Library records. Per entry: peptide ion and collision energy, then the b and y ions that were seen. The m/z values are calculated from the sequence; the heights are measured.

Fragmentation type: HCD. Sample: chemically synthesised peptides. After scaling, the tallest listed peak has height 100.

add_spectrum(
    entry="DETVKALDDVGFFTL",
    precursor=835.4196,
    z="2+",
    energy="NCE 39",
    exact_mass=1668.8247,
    peak_list={132.10: (26, "y1"), 233.15: (100, "y2"), 245.08: (62, "b2"), 346.12: (66, "b3"), 380.22: (4, "y3"), 445.19: (16, "b4"), 494.24: (3, "b9++"), 572.28: (1, "b11++"), 573.29: (6, "b5"), 644.33: (26, "b6"), 757.41: (10, "b7"), 872.44: (9, "b8"), 987.46: (28, "b9"), 1086.53: (1, "b10"), 1143.55: (11, "b11"), 1290.62: (2, "b12")}
)

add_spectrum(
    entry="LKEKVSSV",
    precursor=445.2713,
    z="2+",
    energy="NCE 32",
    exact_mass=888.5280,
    peak_list={118.09: (53, "y1"), 205.12: (57, "y2"), 242.19: (17, "b2"), 292.15: (9, "y3"), 371.23: (10, "b3"), 386.73: (35, "b7++"), 388.73: (53, "y7++"), 519.31: (29, "y5"), 598.39: (9, "b5"), 648.36: (100, "y6"), 685.42: (10, "b6"), 772.46: (13, "b7"), 776.45: (41, "y7")}
)

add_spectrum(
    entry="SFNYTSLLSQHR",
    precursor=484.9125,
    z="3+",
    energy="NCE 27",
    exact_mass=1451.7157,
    peak_list={175.12: (31, "y1"), 235.11: (44, "b2"), 312.18: (19, "y2"), 320.68: (10, "y5++"), 349.15: (11, "b3"), 377.22: (8, "y6++"), 420.74: (20, "y7++"), 440.24: (16, "y3"), 471.26: (55, "y8++"), 527.27: (75, "y4"), 552.79: (47, "y9++"), 609.81: (100, "y10++"), 640.35: (73, "y5"), 683.35: (8, "y11++"), 753.44: (24, "y6"), 840.47: (66, "y7"), 941.52: (52, "y8")}
)

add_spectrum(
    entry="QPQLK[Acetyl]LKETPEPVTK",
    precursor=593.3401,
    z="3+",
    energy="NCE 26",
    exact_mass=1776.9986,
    peak_list={147.11: (11, "y1"), 226.12: (1, "b2"), 248.16: (14, "y2"), 335.69: (43, "y6++"), 386.22: (12, "y7++"), 444.28: (35, "y4"), 467.26: (10, "b4"), 514.78: (31, "y9++"), 571.33: (37, "y10++"), 656.38: (86, "y11++"), 670.38: (100, "y6"), 712.92: (61, "y12++"), 771.42: (27, "y7"), 776.95: (35, "y13++"), 825.48: (9, "y14++"), 900.47: (26, "y8")}
)

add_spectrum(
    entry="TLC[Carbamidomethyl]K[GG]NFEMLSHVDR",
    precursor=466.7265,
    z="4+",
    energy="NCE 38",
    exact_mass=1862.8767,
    peak_list={175.12: (47, "y1"), 215.14: (18, "b2"), 263.64: (22, "y4++"), 290.15: (15, "y2"), 307.16: (27, "y5++"), 309.16: (2, "b4++"), 363.70: (11, "y6++"), 375.17: (3, "b3"), 389.21: (41, "y3"), 429.22: (14, "y7++"), 493.74: (8, "y8++"), 526.27: (44, "y4"), 567.27: (7, "y9++"), 613.31: (100, "y5"), 624.30: (5, "y10++"), 726.39: (48, "y6"), 857.43: (25, "y7"), 986.47: (13, "y8"), 1133.54: (5, "y9"), 1247.58: (4, "y10")}
)

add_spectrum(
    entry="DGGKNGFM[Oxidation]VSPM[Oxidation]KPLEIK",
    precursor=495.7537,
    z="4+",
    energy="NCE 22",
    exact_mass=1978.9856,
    peak_list={147.11: (7, "y1"), 173.06: (9, "b2"), 260.20: (17, "y2"), 338.66: (10, "b7++"), 353.54: (6, "y9+++"), 412.17: (35, "b8++"), 435.57: (18, "y11+++"), 461.71: (10, "b9++"), 472.22: (8, "b5"), 484.59: (4, "y12+++"), 486.28: (100, "y8++"), 503.60: (9, "y13+++"), 505.22: (10, "b10++"), 529.80: (52, "y9++"), 579.33: (90, "y10++"), 584.31: (21, "y15+++"), 599.38: (9, "y5"), 603.32: (38, "y16+++"), 622.33: (26, "y17+++"), 652.85: (53, "y11++"), 676.30: (20, "b7"), 726.39: (4, "y12++"), 754.90: (9, "y13++"), 823.34: (13, "b8")}
)

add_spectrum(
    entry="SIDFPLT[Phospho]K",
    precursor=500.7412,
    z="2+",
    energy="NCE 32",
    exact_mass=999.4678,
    peak_list={147.11: (30, "y1"), 201.12: (89, "b2"), 316.15: (63, "b3"), 328.13: (6, "y2"), 538.26: (89, "y4"), 685.33: (64, "y5"), 800.36: (100, "y6")}
)

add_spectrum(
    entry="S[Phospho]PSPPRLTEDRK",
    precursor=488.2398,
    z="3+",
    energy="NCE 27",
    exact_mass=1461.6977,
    peak_list={152.11: (1, "y2++"), 265.06: (10, "b2"), 303.21: (4, "y2"), 352.09: (3, "b3"), 418.24: (3, "y3"), 459.26: (2, "y7++"), 507.79: (24, "y8++"), 556.31: (100, "y9++"), 599.83: (34, "y10++"), 648.36: (16, "y11++"), 761.42: (1, "y6")}
)

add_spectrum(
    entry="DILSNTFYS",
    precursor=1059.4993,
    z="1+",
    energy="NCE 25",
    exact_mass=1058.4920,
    peak_list={229.12: (23, "b2"), 269.11: (8, "y2"), 342.20: (43, "b3"), 429.23: (17, "b4"), 543.28: (20, "b5"), 631.27: (9, "y5"), 644.33: (100, "b6"), 718.30: (18, "y6"), 791.39: (43, "b7"), 831.39: (82, "y7"), 954.46: (35, "b8")}
)

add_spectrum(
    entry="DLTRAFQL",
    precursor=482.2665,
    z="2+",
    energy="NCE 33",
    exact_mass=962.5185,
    peak_list={132.10: (49, "y1"), 229.12: (28, "b2"), 260.16: (7, "y2"), 279.16: (2, "b5++"), 352.69: (5, "b6++"), 486.27: (28, "b4"), 557.30: (44, "b5"), 634.37: (12, "y5"), 704.37: (100, "b6"), 735.41: (95, "y6"), 832.43: (58, "b7")}
)

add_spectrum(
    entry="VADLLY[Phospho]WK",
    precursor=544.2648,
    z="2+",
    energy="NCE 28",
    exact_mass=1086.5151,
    peak_list={147.11: (2, "y1"), 171.11: (37, "b2"), 286.14: (37, "b3"), 333.19: (15, "y2"), 399.22: (5, "b4"), 401.70: (2, "y5++"), 512.31: (1, "b5"), 576.22: (44, "y3"), 689.31: (51, "y4"), 802.39: (34, "y5"), 917.42: (100, "y6"), 988.45: (54, "y7")}
)

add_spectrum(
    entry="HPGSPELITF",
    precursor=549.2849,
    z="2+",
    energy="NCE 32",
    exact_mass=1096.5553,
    peak_list={166.09: (100, "y1"), 235.12: (14, "b2"), 267.13: (51, "y2"), 303.14: (2, "b6++"), 359.68: (2, "b7++"), 379.17: (3, "b4"), 466.75: (5, "b9++"), 605.27: (20, "b6"), 718.35: (53, "b7"), 831.44: (38, "b8"), 932.48: (31, "b9")}
)

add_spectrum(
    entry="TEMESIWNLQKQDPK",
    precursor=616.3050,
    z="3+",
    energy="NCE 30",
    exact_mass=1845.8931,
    peak_list={147.11: (6, "y1"), 231.10: (55, "b2"), 244.17: (100, "y2"), 359.19: (2, "y3"), 362.14: (5, "b3"), 485.77: (1, "y8++"), 487.25: (3, "y4"), 491.18: (2, "b4"), 578.81: (9, "y9++"), 615.35: (5, "y5"), 635.35: (4, "y10++"), 678.87: (17, "y11++"), 743.40: (20, "y6"), 808.91: (44, "y13++"), 856.49: (5, "y7"), 873.43: (5, "y14++"), 877.38: (1, "b7"), 970.53: (8, "y8"), 1156.61: (8, "y9")}
)